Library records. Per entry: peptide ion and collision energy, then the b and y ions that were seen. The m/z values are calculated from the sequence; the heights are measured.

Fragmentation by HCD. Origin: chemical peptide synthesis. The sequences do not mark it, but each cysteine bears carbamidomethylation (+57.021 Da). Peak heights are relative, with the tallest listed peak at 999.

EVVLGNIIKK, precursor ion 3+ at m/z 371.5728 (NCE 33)
147.1128 495 y1
229.1183 88 b2
275.2078 501 y2
308.2130 49 y5 2+
336.7238 210 y6 2+
388.2918 396 y3
393.2658 280 y7 2+
442.8000 23 y8 2+
501.3759 223 y4
615.4188 136 y5
672.4403 999 y6
785.5244 278 y7

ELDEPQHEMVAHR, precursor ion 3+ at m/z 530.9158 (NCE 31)
175.1190 83 y1
243.1339 29 b2
312.1779 44 y2
383.2150 155 y3
440.2163 215 y7 2+
482.2834 92 y4
504.2456 47 y8 2+
552.7720 999 y9 2+
613.3239 100 y5
617.2933 72 y10 2+
674.8068 390 y11 2+
731.3488 57 y12 2+
742.3665 120 y6
879.4254 194 y7
1007.4839 16 y8

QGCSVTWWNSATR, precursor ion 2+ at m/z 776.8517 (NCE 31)
175.1190 165 y1
186.0873 82 b2
276.1666 69 y2
346.1180 147 b3
347.2037 50 y3
433.1500 22 b4
434.2358 100 y4
532.2184 17 b5
548.2787 297 y5
734.3580 614 y6
920.4373 548 y7
1021.4850 999 y8
1120.5535 187 y9
1207.5854 246 y10
1367.6161 84 y11
1424.6376 69 y12

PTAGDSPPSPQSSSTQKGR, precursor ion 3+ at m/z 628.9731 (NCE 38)
175.1190 136 y1
199.1077 224 b2
232.1404 82 y2
270.1448 66 b3
327.1663 94 b4
360.2354 84 y3
442.1932 200 b5
529.2253 293 b6
538.2782 394 y10 2+
589.3416 124 y5
626.2780 82 b7
630.3206 74 y12 2+
676.3737 186 y6
678.8469 999 y13 2+
722.3630 92 y14 2+
763.4057 311 y7
810.3629 137 b9
850.4377 733 y8
978.4963 181 y9
1075.5491 639 y10
1162.5811 153 y11
1259.6339 371 y12

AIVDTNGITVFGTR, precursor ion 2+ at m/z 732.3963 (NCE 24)
175.1190 77 y1
185.1284 999 b2
276.1666 41 y2
284.1969 285 b3
333.1881 334 y3
399.2238 160 b4
480.2565 552 y4
482.7642 10 y9 2+
500.2715 172 b5
533.2880 62 y10 2+
579.3250 203 y5
590.8015 19 y11 2+
614.3144 63 b6
640.3357 302 y12 2+
671.3359 90 b7
680.3726 953 y6
696.8777 19 y13 2+
784.4199 90 b8
793.4567 182 y7
850.4781 538 y8
885.4677 28 b9
964.5211 475 y9
984.5360 23 b10
1065.5687 338 y10
1131.6045 15 b11
1180.5957 703 y11
1188.6259 83 b12
1279.6641 369 y12
1289.6736 4 b13

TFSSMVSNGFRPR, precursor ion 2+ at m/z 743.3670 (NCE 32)
175.1190 471 y1
249.1234 999 b2
272.1717 789 y2
336.1554 242 b3
373.7065 74 y6 2+
417.2225 93 y7 2+
423.1874 145 b4
428.2728 97 y3
466.7567 180 y8 2+
532.2769 239 y9 2+
554.2279 144 b5
575.3412 90 y4
575.7929 289 y10 2+
619.3090 998 y11 2+
632.3627 209 y5
653.2963 112 b6
692.8431 503 y12 2+
746.4056 171 y6
833.4377 729 y7
932.5061 457 y8
1063.5465 209 y9
1150.5786 183 y10
1214.5623 414 b11
1237.6106 466 y11
1311.6150 87 b12

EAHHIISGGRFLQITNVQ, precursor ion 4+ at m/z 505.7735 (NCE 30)
147.0764 999 y1
246.1448 100 y2
294.6481 20 b5 2+
338.1459 91 b3
351.1901 58 b6 2+
394.7061 29 b7 2+
440.2387 32 b12 3+
475.2048 99 b4
482.9249 326 b13 3+
529.7781 22 b10 2+
554.3021 56 b15 3+
588.2889 162 b5
592.3164 30 b16 3+
603.3123 24 b11 2+
625.3392 47 b17 3+
631.0148 37 y17 3+
659.8544 117 b12 2+
660.3569 101 y12 2+
701.3729 77 b6
702.3781 37 y6
723.8837 779 b13 2+
780.4257 218 b14 2+
830.9495 128 b15 2+
887.9710 267 b16 2+

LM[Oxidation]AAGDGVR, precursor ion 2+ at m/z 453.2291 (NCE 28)
175.1190 232 y1
261.1267 263 b2
331.2088 110 y3
332.1638 83 b3
396.6871 205 y8 2+
503.2572 294 y5
574.2944 326 y6
645.3315 999 y7
792.3669 314 y8

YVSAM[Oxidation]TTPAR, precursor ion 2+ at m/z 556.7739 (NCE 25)
175.1190 19 y1
246.1561 7 y2
263.1390 496 b2
343.2088 158 y3
346.6734 91 y6 2+
350.1711 90 b3
382.1920 30 y7 2+
421.2082 24 b4
425.7080 254 y8 2+
444.2565 79 y4
475.2422 69 y9 2+
545.3042 183 y5
568.2436 27 b5
669.2913 10 b6
692.3396 173 y6
763.3767 118 y7
770.3389 13 b7
850.4088 999 y8
938.4288 3 b9
949.4772 29 y9